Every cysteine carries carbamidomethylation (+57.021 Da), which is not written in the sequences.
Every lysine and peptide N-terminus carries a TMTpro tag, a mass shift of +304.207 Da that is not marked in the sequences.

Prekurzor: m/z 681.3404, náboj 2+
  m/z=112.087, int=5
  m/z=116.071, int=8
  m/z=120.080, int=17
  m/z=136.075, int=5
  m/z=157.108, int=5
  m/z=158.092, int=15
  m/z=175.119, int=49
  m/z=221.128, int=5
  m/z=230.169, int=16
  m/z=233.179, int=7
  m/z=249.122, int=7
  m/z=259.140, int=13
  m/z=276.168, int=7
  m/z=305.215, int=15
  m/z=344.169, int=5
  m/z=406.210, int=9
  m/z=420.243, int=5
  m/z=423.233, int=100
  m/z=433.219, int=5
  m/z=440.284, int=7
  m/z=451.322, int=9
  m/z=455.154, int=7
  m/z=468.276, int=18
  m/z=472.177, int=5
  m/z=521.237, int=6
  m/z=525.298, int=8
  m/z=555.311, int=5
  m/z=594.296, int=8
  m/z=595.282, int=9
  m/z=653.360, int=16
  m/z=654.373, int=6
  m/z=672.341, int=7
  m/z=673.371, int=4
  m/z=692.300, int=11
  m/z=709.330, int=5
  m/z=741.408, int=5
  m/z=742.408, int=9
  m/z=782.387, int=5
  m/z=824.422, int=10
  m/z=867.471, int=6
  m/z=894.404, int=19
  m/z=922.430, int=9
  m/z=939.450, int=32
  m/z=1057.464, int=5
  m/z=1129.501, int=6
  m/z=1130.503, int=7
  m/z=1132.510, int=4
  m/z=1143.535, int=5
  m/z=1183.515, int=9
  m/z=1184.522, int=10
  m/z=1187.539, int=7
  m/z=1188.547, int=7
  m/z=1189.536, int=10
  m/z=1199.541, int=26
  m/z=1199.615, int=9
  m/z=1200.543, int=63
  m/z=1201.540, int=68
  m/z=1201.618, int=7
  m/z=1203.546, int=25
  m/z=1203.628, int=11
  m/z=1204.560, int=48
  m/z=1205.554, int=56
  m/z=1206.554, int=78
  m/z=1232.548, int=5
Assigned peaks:
ion	m/z
R-NH3 immonium	112.09
F immonium	120.08
Y immonium	136.08
y1-H2O	157.11
y1-NH3	158.09
y1	175.12
y2-NH3	259.14
y2	276.17
whole tag	305.22
y3-NH3	406.21
y3	423.23
a1	440.28
b1	468.28
y4-NH3	521.24
b2	525.30
y5	595.28
b3	653.36
p-H2O²⁺	672.34
y6-NH3	692.30
y6	709.33
b5	824.42
y8	894.40
b6-NH3	922.43
b6	939.45
Best match: YGQNGDFTR [almost certain, 99%]
Chemical formula: C53[13C]7H89N15[15N]2O19; Calculated monoisotopic mass: 1360.6696 Da; Cleavages seen: 8 of 8; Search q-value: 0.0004; From protein: Signal recognition particle subunit SRP72 (SRP72, O76094); Position in protein: 21-29; Taxon: Homo sapiens; Measured neutral mass: 1360.666 Da; Order not fixed by the main ion series: none

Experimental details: The specimen is from Homo sapiens. Urea lysis, LysC/trypsin digestion, HLB desalting, TMT labelling with a pooled internal standard per batch, high-pH reversed-phase offline fractionation, nano C18 180-min gradient, data-dependent HCD MS/MS on Orbitrap Astral. The sample: run type: fraction series; material: spinal cord tissue; extract: high-pH reversed-phase peptide fraction; fraction: 57. Digestion: trypsin. MS/MS on Orbitrap Astral, fragmentation by HCD.